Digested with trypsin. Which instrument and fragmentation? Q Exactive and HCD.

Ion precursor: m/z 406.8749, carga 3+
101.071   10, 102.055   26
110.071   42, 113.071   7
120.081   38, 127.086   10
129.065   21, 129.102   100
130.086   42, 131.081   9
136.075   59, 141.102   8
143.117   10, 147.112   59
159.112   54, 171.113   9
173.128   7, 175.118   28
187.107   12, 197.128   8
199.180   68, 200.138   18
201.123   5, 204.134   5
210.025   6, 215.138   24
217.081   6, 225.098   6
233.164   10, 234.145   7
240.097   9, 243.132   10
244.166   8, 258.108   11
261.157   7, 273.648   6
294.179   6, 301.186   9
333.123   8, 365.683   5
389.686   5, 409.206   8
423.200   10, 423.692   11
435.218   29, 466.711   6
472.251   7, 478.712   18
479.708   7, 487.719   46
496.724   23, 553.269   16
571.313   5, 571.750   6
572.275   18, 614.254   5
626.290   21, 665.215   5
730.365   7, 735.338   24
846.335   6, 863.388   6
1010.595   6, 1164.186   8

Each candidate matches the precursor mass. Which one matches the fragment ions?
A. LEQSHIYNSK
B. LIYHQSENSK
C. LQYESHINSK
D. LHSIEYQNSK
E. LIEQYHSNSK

LIEQYHSNSK, labeled E. b and y ions with a match: 4 for A, 4 for B, 3 for C, 3 for D and 8 for E.

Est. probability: 99%
Assigned peaks: 129.102 -> y1-H2O; 199.180 -> a2; 147.112 -> y1; 136.075 -> immonium Y; 487.719 -> y8-H2O++; 130.086 -> y1-NH3; 110.071 -> immonium H; 435.218 -> y4; 102.055 -> immonium E; 735.338 -> y6; 215.138 -> IE-CO internal; 496.724 -> y8++; 572.275 -> y5; 553.269 -> y9++; 258.108 -> EQ internal; 423.692 -> y7-NH3++; 423.200 -> y7-H2O++; 243.132 -> IE internal; 101.071 -> immonium Q; 240.097 -> EQ-H2O internal; 234.145 -> y2; 225.098 -> HS internal; 863.388 -> y7